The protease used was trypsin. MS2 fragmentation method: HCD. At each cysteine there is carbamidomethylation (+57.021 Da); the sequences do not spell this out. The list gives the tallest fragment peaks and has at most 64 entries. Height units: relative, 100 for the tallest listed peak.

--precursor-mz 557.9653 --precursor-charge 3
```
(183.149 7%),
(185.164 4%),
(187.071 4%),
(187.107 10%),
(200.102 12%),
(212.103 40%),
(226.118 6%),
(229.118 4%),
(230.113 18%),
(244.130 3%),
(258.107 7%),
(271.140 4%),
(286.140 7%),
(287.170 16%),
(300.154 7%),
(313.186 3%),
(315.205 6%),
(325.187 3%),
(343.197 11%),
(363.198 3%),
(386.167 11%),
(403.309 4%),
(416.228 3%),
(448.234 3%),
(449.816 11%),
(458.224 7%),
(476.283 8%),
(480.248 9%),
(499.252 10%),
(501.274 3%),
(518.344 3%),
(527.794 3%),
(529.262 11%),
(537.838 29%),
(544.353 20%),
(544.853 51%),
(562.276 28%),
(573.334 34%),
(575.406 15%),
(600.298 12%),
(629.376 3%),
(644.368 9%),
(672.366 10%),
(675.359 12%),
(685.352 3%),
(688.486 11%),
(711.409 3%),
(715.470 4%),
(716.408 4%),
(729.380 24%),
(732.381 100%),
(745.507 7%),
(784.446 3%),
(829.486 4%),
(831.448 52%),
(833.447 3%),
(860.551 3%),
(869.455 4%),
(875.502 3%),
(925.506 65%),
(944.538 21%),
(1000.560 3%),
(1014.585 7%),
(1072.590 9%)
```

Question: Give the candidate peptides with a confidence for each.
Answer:
  [Carbamyl]-SVLDAAQIVGLNCLR, probability 99%

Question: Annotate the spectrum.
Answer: 448.234 is y3, 562.276 is y4, 675.359 is y5, 732.381 is y6, 831.448 is y7, 416.228 is y7 2+, 944.538 is y8, 1072.590 is y9, 230.113 is b2, 343.197 is b3, 458.224 is b4, 529.262 is b5, 600.298 is b6, 212.103 is b2-H2O, 325.187 is b3-H2O, 315.205 is a3, 187.071 is int(DA), 200.102 is int(AQ), 229.118 is int(LD), 258.107 is int(DAA), 271.140 is int(AAQ), 300.154 is int(LDA), 313.186 is int(AQI), 386.167 is int(DAAQ)

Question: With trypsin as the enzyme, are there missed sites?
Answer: Count: 0.

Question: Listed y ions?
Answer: y3, y4, y5, y6, y7, y8 and y9.

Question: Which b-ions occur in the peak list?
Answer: b2, b3, b4, b5 and b6.

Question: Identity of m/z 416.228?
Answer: The ion at m/z 416.228 is y7 2+, corresponding to the last 7 residues (VGLNCLR), charge 2+.